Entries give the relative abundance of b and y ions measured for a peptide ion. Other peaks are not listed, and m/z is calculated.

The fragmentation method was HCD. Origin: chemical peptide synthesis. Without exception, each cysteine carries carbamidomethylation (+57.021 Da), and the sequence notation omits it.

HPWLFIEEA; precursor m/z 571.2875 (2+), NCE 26
923.477;100(b7) 794.435;83(b6) 681.351;68(b5) 534.282;23(b4) 526.764;18(b8++) 235.119;29(b2) 219.098;21(y2)

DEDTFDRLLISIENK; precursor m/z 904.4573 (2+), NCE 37
1661.802;12(b14) 1547.759;38(b13) 1418.716;22(b12) 1347.763;3(y11) 1305.632;59(b11) 1218.600;45(b10) 1105.516;77(b9) 1085.668;6(y9)
992.432;39(b8) 879.348;35(b7) 816.483;5(y7) 782.422;2(y13++) 724.909;10(y12++) 723.247;2(b6) 703.398;9(y6) 653.320;2(b11++)
590.314;27(y5) 553.262;6(b9++) 543.338;5(y9++) 503.282;11(y4) 496.720;3(b8++) 461.151;11(b4) 440.178;3(b7++) 390.198;26(y3)
360.104;16(b3) 261.156;100(y2) 245.077;25(b2) 147.113;41(y1)

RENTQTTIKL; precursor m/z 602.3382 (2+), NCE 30
1072.575;2(b9) 944.480;100(b8) 831.396;48(b7) 730.348;11(b6) 629.300;11(b5) 575.376;1(y5) 536.791;1(b9++) 501.242;2(b4)
474.329;2(y4) 416.201;2(b7++) 400.194;1(b3) 373.281;5(y3) 365.678;4(b6++) 315.154;2(b5++) 260.197;49(y2) 132.102;1(y1)

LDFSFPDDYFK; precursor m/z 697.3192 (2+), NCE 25
1280.547;8(y10) 1247.526;1(b10) 1165.520;19(y9) 1100.457;1(b9) 1018.452;31(y8) 937.394;1(b8) 931.420;29(y7) 822.367;1(b7)
784.351;100(y6) 707.340;1(b6) 687.298;3(y5) 640.777;1(y10++) 610.287;6(b5) 583.264;12(y9++) 572.271;5(y4) 509.729;1(y8++)
466.213;11(y7++) 463.219;13(b4) 457.245;5(y3) 392.679;2(y6++) 376.187;16(b3) 294.181;5(y2) 229.118;40(b2) 147.113;3(y1)

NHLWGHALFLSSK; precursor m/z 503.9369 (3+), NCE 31
1145.610;4(y10) 1076.542;3(b9) 959.531;20(y9) 929.474;7(b8) 902.509;5(y8) 816.390;7(b7) 765.451;71(y7) 745.353;8(b6)
698.380;2(y12++) 694.413;59(y6) 629.851;37(y11++) 608.294;39(b5) 595.317;5(b10++) 581.329;61(y5) 573.309;30(y10++) 551.273;3(b4)
538.775;31(b9++) 480.269;20(y9++) 465.241;40(b8++) 451.758;34(y8++) 434.261;30(y4) 408.699;69(b7++) 373.180;100(b6++) 365.193;20(b3)
321.177;45(y3) 252.109;91(b2) 234.145;30(y2) 147.113;30(y1)

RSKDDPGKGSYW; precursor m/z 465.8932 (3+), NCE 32
941.480;1(b9) 909.410;1(y8) 884.458;5(b8) 794.383;30(y7) 756.363;8(b7) 699.342;3(b6) 697.330;9(y6) 640.309;6(y5)
602.289;100(b5) 596.291;19(b11++) 514.760;17(b10++) 487.262;29(b4) 471.244;8(b9++) 442.733;12(b8++) 397.695;11(y7++) 378.685;3(b7++)
372.235;9(b3) 368.160;5(y2) 350.175;6(b6++) 301.648;78(b5++) 244.140;21(b2) 244.135;21(b4++) 205.097;42(y1)